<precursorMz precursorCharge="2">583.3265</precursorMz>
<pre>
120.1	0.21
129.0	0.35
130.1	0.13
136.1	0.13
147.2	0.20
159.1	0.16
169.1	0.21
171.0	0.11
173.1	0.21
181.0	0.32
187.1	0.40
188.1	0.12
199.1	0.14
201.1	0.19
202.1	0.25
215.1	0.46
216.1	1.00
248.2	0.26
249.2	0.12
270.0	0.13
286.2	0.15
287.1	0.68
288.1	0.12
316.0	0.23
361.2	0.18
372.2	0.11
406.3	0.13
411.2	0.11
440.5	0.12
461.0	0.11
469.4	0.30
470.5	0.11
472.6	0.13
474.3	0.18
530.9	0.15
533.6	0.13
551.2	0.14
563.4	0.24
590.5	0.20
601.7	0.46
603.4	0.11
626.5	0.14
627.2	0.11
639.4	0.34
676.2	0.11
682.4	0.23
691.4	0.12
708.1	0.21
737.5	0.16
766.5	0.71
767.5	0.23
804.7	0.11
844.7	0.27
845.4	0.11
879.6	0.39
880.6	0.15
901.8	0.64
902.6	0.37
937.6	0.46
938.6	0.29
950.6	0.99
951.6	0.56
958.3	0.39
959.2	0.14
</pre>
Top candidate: SQAIYELLTK (99%)
Mods: none
Error: -0.5 ppm
Share of listed intensity explained: 39%
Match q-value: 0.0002
Fragment annotation:
136.1,imm. Y
147.2,y1
199.1,b2-NH3
216.1,b2
248.2,y2
287.1,b3
361.2,y3
372.2,a4
440.5,y7^2
474.3,y4
563.4,b5
603.4,y5
766.5,y6
767.5,y6+i
879.6,y7
880.6,y7+i
950.6,y8
951.6,y8+i

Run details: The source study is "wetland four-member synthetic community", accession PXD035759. Sample details: organism: Ruminiclostridium cellulolyticum + Desulfovibrio vulgaris + Methanospirillum hungatei + Methanosaeta concilii; strain: H10 + Hildenborough + JF-1 + GP6; material: cells (quad-culture cell pellet); medium: modified VM medium with 10 g/L cellulose. For digestion, trypsin was used. Mass spectrometer LTQ Orbitrap Elite, fragmentation HCD. Expect fragment mass errors of up to 0.5 m/z.